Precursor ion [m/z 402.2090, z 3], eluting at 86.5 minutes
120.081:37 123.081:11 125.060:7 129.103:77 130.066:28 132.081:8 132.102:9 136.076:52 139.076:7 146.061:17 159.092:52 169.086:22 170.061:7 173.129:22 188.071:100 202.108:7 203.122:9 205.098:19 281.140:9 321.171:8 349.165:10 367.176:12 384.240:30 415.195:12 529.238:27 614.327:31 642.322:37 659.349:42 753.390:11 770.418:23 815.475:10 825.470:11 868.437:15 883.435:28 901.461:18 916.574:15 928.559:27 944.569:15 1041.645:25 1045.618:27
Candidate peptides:
1) REENLKMVW, 0.99
Modified residues: none
Formula: C53H85N15O15S
Bond coverage: 6 of 8
Protein's organism: Homo sapiens
Neutral mass: 1203.605 Da
Order not fixed by the main ion series: R1-E3
Labelled peaks:
159.092: W immonium
205.098: y1
415.195: b3
529.238: b4
614.327: a5
642.322: b5
753.390: b6-NH3
770.418: b6
901.461: b7

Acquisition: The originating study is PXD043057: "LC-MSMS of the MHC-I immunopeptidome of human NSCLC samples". Organism(s): Homo sapiens. Sample details: material: lung tumor tissue; clinical group: non-small cell lung carcinoma; extract: MHC class I immunoprecipitation (W6/32), eluted peptides. No protease was used to prepare these peptides. Recorded on orbitrap.